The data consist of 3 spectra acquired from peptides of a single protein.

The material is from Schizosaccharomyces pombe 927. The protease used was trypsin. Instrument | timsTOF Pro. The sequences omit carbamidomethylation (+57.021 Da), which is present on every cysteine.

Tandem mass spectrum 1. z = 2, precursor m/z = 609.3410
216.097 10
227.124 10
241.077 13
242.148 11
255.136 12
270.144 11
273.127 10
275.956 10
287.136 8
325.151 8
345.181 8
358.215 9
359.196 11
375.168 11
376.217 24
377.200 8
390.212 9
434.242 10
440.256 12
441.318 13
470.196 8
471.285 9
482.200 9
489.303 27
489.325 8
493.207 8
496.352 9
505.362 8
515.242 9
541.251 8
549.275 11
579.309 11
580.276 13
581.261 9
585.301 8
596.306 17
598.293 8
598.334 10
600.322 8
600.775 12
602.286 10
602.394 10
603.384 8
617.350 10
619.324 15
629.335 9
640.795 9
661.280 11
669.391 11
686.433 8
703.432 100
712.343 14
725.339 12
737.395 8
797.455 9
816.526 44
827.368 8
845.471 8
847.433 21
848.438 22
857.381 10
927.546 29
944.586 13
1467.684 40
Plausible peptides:
1. ADSQITLLQTK | secure, 99%
Assigned peaks: y3-18 (358.22); y3-17 (359.20); y3 (376.22); y4-18 (471.29); y4 (489.30); b5 (515.24); b6-18 (598.29); y5 (602.39); y6 (703.43); b7-17 (712.34); y7 (816.53); y8-17 (927.55); y8 (944.59)

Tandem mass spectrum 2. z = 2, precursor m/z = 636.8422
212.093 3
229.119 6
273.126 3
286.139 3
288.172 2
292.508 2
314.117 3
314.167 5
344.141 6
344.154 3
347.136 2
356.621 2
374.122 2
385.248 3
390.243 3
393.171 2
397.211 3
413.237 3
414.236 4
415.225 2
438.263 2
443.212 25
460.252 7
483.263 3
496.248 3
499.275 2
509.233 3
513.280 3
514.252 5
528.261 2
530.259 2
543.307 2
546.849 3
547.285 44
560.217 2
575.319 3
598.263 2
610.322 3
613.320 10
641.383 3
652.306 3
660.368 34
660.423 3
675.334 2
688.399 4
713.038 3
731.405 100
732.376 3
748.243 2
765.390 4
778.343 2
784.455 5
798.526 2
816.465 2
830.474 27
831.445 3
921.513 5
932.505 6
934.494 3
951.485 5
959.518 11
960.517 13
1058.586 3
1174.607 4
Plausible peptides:
1. VDVEVALSGIDR | secure, 99%
Assigned peaks: internal VE (229.12); internal GID (286.14); internal EVAL (413.24); b4 (443.21); y4 (460.25); y5-17 (530.26); y5 (547.29); b6 (613.32); y6 (660.37); y7 (731.41); y8 (830.47); y9 (959.52); y10 (1058.59)

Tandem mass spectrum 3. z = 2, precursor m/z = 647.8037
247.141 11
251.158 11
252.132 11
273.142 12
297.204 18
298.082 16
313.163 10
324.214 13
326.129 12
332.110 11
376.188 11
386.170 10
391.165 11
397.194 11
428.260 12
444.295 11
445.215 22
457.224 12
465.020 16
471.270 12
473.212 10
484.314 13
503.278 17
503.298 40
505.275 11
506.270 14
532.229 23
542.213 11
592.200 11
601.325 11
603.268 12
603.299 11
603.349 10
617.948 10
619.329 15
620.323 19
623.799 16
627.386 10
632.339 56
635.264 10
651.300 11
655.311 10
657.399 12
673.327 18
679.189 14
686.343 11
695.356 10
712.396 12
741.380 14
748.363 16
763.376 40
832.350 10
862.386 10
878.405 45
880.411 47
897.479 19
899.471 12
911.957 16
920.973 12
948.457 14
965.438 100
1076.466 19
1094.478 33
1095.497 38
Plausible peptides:
1. SLESDMESLQR | secure, 99%
Assigned peaks: internal ESD (332.11); y4 (503.30); b5 (532.23); y5 (632.34); y6 (763.38); y7 (878.41); y8 (965.44); y9-18 (1076.47); y9 (1094.48)

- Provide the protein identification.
  Nuclear control of ATPase protein 2 (nca2, O74963).

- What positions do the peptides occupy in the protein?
  ADSQITLLQTK (346-356), SLESDMESLQR (357-367), VDVEVALSGIDR (431-442).

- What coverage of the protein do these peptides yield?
  Coverage 6% (34/573 residues).